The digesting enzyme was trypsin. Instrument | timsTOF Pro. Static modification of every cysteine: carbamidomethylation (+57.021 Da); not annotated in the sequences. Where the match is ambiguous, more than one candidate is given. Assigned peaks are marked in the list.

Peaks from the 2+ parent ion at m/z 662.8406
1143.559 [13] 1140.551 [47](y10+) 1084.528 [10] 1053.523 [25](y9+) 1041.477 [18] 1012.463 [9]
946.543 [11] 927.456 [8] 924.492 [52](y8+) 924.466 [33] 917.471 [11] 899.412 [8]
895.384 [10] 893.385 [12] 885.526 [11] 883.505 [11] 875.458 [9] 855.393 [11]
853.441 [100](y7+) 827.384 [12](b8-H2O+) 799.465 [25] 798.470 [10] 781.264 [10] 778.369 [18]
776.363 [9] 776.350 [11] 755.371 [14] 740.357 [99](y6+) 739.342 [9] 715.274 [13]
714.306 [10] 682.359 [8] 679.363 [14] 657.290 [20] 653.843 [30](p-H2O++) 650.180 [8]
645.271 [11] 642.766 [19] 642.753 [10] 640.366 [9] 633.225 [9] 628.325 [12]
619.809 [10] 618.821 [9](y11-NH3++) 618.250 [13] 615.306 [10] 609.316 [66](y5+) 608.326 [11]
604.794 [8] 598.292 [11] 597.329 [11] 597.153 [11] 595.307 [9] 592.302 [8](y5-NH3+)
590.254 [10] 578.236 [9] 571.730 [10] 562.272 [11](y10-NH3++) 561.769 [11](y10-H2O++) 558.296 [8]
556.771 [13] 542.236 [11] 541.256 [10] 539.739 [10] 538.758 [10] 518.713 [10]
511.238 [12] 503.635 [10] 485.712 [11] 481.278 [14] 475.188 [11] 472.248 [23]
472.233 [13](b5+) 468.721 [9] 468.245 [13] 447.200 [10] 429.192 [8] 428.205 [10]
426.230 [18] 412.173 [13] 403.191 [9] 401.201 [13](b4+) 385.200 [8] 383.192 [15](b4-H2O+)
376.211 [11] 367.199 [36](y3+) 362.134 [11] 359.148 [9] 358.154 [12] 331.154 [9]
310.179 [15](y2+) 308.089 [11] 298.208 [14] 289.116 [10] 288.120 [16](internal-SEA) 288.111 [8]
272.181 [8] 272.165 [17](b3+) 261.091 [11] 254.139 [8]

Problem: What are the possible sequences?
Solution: ALSEALMELGYK
How sure: very strong, 99%

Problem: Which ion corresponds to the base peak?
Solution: Assignment for m/z 853.441: y7+, i.e. the last 7 residues (LMELGYK), charge 1+.

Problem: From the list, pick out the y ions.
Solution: y2, y3, y5, y6, y7, y8, y9 and y10.

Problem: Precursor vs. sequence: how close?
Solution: The expected m/z is 662.8445, making the error -5.9 ppm.

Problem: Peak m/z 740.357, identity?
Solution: For m/z 740.357, the assignment is y6+: the last 6 residues (MELGYK), charge 1+.